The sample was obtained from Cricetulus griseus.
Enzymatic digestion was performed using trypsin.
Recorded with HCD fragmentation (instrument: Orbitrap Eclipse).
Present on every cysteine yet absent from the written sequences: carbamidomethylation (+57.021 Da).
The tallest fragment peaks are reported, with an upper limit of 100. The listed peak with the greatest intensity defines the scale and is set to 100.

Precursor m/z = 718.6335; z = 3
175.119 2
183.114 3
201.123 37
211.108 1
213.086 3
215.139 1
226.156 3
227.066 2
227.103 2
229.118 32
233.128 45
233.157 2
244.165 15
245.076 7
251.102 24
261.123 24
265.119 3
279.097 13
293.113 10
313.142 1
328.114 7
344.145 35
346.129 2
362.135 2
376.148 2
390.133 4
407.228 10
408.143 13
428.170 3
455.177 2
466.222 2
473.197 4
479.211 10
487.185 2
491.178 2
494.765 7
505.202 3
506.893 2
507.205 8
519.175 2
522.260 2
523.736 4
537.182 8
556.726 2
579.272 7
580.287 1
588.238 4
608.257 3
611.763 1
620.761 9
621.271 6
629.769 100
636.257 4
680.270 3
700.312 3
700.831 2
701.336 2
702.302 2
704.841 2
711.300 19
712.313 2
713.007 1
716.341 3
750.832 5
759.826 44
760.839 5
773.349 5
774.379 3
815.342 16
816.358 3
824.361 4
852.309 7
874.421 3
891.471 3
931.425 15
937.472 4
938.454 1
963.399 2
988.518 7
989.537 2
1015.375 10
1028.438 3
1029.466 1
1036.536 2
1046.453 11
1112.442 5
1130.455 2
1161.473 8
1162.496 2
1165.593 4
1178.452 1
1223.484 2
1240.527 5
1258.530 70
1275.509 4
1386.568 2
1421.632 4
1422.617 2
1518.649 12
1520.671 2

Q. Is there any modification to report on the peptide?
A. No modifications to list.

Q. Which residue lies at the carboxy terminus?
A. That is lysine (K).

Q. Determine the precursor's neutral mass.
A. 2152.879 Da, where the mass equals 3 times (m/z − 1.00728).

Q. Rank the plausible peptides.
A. VEDYEPYPDDGTGHGDYPK [99%]

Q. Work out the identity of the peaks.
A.
m/z 244.17: y2+
m/z 407.23: y3+
m/z 522.26: y4+
m/z 579.27: y5+
m/z 716.34: y6+
m/z 773.35: y7+
m/z 874.42: y8+
m/z 931.43: y9+
m/z 466.22: y9++
m/z 1046.45: y10+
m/z 523.74: y10++
m/z 1161.47: y11+
m/z 1258.53: y12+
m/z 629.77: y12++
m/z 711.30: y13++
m/z 1518.65: y14+
m/z 759.83: y14++
m/z 824.36: y15++
m/z 963.40: y17++
m/z 229.12: b2+
m/z 344.15: b3+
m/z 507.21: b4+
m/z 636.26: b5+
m/z 1223.48: b10+
m/z 226.16: y2-H2O+
m/z 1028.44: y10-H2O+
m/z 1240.53: y12-H2O+
m/z 620.76: y12-H2O++
m/z 702.30: y13-H2O++
m/z 750.83: y14-H2O++
m/z 815.34: y15-H2O++
m/z 211.11: b2-H2O+
m/z 201.12: a2+
m/z 479.21: a4+
m/z 608.26: a5+
m/z 213.09: PD internal
m/z 227.07: ED-H2O internal
m/z 227.10: EP internal
m/z 233.13: PY-CO internal
m/z 245.08: ED internal
m/z 251.10: DY-CO internal
m/z 261.12: PY internal
m/z 265.12: YE-CO internal
m/z 279.10: DY internal
m/z 293.11: YE internal
m/z 328.11: PDD internal
m/z 376.15: YPD internal
m/z 408.14: EDY internal
m/z 491.18: YPDD internal
m/z 537.18: EDYE internal

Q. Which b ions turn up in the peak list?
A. b2, b3, b4, b5 and b10.

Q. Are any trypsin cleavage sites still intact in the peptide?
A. No site was missed.

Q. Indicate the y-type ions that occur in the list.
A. y2, y3, y4, y5, y6, y7, y8, y9, y10, y11, y12, y13, y14, y15 and y17.

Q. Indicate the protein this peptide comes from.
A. NADH dehydrogenase [ubiquinone] 1 beta subcomplex subunit 8, mitochondrial (Ndufb8, A0A8C2LC04), residues 59 to 77.